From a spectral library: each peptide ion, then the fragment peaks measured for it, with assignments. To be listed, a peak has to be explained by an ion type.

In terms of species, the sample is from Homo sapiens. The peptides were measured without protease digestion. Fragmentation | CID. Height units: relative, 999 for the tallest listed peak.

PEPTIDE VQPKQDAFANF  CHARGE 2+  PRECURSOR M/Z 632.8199
(211.108 48) b2-NH3
(228.134 148) b2
(280.129 44) y2
(351.166 32) y3
(493.259 21) b9++
(498.235 36) y4
(519.257 188) y9++
(541.766 71) b10-NH3++
(550.280 128) b10++
(687.346 41) PKQDAF internal
(696.369 20) b6
(767.405 56) b7
(914.474 108) b8
(985.511 149) b9
(1019.498 26) y9-H2O
(1020.480 69) y9-NH3
(1037.506 999) y9
P(correct): 99%

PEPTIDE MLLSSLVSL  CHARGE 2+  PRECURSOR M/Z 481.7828
(219.134 552) y2
(318.202 163) y3
(358.216 53) b3
(431.285 71) y4
(532.280 51) b5
(605.351 90) y6
(627.355 49) b6-H2O
(645.364 247) b6
(726.423 116) b7-H2O
(744.433 999) b7
(813.452 77) b8-H2O
P(correct): 99%

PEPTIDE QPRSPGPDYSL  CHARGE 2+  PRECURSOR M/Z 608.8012
(219.134 102) y2
(251.102 40) YS internal
(367.159 32) PGPD internal
(382.197 66) y3
(409.201 999) b8-H2O++
(451.241 35) b4-H2O
(452.225 434) b4-NH3
(469.251 31) b4
(490.732 98) b9-H2O++
(491.225 228) b9-NH3++
(534.247 162) b10-H2O++
(534.742 511) b10-NH3++
(543.253 184) b10++
(594.278 33) y5
(730.344 35) y7-H2O
(748.352 519) y7
(817.395 70) b8-H2O
(818.383 169) b8-NH3
(835.395 74) b8
(981.442 389) b9-NH3
(991.480 40) y9
(1068.476 85) b10-NH3
P(correct): 99%

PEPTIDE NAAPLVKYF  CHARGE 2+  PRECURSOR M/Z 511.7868
(166.087 48) y1
(169.061 74) b2-NH3
(186.088 170) b2
(240.098 42) b3-NH3
(257.125 240) b3
(329.149 51) y2
(457.249 54) y3
(503.278 72) p-NH3++
(566.330 53) b6
(694.425 42) b7
(766.451 999) y6
(837.490 139) y7
(857.489 60) b8
P(correct): 98%